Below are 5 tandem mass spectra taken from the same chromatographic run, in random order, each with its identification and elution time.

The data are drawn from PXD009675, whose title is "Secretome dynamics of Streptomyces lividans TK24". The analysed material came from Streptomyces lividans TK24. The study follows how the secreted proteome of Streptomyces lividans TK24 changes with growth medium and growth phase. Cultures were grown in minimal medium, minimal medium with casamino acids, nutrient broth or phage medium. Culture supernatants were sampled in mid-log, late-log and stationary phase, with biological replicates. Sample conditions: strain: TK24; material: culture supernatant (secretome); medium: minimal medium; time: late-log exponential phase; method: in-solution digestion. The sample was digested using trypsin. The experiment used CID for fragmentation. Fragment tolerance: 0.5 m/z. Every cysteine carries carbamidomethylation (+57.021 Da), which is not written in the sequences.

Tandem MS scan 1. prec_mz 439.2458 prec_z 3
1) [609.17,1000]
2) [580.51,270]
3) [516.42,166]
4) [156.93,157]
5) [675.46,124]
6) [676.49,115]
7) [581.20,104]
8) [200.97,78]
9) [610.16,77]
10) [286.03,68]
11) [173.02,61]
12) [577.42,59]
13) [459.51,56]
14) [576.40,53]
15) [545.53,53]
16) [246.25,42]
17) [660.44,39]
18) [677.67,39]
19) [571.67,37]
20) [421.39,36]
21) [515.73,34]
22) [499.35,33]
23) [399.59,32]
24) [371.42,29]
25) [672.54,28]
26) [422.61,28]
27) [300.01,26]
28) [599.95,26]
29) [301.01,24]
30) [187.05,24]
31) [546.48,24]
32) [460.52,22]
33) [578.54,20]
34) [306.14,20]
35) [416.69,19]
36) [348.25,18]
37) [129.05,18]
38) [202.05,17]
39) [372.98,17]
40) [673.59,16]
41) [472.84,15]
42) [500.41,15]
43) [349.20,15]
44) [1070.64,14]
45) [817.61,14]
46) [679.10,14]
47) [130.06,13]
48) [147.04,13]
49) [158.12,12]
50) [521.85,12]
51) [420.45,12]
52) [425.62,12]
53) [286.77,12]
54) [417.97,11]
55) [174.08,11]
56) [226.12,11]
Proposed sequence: VGELTRDEGIVK
Certainty: 99%
Assignments:
156.93 → b2
246.25 → y2
286.03 → b3
459.51 → y8++
515.73 → y9++
545.53 → y5
546.48 → y5 isotope
576.40 → b11-H2O++
580.51 → y10++
599.95 → y11-H2O++
609.17 → y11++
660.44 → y6
1070.64 → b10
Retention time: 20.5 min

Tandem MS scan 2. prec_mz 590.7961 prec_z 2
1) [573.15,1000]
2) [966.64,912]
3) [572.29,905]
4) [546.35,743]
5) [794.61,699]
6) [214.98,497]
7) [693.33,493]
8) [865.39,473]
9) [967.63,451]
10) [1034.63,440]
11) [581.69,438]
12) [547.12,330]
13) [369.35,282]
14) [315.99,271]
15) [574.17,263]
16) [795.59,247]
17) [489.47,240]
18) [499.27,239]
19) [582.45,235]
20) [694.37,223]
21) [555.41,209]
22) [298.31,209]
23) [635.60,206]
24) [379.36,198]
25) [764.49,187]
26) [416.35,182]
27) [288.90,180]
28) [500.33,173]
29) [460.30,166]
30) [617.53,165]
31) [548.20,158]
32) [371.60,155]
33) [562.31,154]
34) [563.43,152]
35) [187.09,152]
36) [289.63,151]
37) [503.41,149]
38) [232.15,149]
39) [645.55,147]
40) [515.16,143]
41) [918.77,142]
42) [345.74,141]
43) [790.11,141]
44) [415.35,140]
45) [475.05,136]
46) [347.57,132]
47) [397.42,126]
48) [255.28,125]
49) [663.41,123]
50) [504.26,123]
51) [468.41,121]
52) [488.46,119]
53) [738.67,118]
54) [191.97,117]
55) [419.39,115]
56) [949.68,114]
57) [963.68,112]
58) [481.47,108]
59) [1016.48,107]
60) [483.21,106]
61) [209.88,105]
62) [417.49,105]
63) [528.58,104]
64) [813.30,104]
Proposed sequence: DVTATFEQAAK
Certainty: 99%
Assignments:
187.09 → a2
214.98 → b2
298.31 → b3-H2O
347.57 → y6++
369.35 → b4-H2O
488.46 → b5
546.35 → y5
581.69 → precursor-H2O++
693.33 → y6
694.37 → y6 isotope
764.49 → b7
794.61 → y7
795.59 → y7 isotope
865.39 → y8
963.68 → b9
966.64 → y9
967.63 → y9 isotope
1016.48 → b10-H2O
1034.63 → b10
Retention time: 22.7 min

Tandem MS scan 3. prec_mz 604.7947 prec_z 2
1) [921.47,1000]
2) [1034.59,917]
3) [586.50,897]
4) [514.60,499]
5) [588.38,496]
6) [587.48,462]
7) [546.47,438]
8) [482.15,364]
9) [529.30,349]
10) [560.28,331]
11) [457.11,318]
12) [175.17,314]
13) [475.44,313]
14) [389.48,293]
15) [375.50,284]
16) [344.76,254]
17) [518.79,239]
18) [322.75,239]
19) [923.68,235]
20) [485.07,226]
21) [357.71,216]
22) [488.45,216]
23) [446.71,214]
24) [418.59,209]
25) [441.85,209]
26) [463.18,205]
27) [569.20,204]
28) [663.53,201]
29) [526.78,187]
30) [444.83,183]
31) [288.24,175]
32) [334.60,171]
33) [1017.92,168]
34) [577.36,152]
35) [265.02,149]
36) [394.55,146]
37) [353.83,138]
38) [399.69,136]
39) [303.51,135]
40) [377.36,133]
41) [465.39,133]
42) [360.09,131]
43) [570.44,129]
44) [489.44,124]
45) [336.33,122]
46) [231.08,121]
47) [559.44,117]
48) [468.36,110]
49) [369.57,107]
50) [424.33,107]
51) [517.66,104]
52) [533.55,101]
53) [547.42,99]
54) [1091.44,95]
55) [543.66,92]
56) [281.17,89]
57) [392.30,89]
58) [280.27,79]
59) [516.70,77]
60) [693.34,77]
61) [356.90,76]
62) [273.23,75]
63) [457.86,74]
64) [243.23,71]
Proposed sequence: QDGSGTFDLIGV
Certainty: 95%
Assignments:
175.17 → y2
273.23 → a3
288.24 → y3
360.09 → a4
529.30 → b6-NH3
546.47 → b6
547.42 → b6 isotope
663.53 → y6
693.34 → b7
921.47 → b9
1034.59 → b10
1091.44 → b11
Retention time: 31.3 min

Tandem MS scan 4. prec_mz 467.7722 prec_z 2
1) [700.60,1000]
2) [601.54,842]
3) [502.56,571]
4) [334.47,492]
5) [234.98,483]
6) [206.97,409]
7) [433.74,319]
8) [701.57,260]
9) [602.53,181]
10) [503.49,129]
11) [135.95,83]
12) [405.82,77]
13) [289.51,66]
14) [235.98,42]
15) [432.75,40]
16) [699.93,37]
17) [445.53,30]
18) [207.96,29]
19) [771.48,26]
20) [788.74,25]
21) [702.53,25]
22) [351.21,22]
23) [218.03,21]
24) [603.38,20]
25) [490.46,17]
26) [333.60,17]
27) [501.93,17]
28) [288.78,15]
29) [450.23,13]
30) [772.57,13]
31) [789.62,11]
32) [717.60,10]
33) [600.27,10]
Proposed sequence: AYVVGNIAK
Certainty: 99%
Assignments:
135.95 → imm. Y
334.47 → b3
351.21 → y7++
432.75 → y8++
445.53 → y4
490.46 → b5
502.56 → y5
503.49 → y5 isotope
601.54 → y6
602.53 → y6 isotope
700.60 → y7
701.57 → y7 isotope
717.60 → b7
771.48 → b8-NH3
772.57 → b8-NH3 isotope
788.74 → b8
789.62 → b8 isotope
Retention time: 20.7 min

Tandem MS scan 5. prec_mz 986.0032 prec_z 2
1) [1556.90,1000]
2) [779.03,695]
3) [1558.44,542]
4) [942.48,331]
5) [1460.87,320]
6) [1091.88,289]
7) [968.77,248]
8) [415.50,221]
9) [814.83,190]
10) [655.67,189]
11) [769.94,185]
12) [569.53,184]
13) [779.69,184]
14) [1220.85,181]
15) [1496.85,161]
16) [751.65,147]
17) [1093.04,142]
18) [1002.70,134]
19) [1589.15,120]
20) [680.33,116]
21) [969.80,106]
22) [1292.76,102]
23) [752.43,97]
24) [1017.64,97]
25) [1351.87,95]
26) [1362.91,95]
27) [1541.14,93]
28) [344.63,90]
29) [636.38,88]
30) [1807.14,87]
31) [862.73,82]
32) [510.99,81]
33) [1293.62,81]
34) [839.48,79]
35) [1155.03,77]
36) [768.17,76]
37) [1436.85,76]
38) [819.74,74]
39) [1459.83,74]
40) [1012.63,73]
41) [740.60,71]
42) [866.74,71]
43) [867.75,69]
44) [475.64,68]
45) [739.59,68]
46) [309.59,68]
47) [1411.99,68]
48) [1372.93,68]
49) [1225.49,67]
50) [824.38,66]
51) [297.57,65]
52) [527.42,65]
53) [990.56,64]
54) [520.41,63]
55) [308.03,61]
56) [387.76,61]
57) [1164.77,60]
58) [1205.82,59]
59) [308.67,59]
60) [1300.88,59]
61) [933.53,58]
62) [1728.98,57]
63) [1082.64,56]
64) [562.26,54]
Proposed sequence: EITAPPAAETGDLTEQVTK
Certainty: 99%
Assignments:
344.63 → b3
415.50 → b4
475.64 → y4
680.33 → b7
751.65 → b8
779.03 → y15++
814.83 → y16++
862.73 → b9-H2O
933.53 → y8
990.56 → y9
1091.88 → y10
1093.04 → y10 isotope
1220.85 → y11
1362.91 → y13
1459.83 → y14
1496.85 → b15
1556.90 → y15
1728.98 → y17
1807.14 → b18-H2O
Retention time: 23.7 min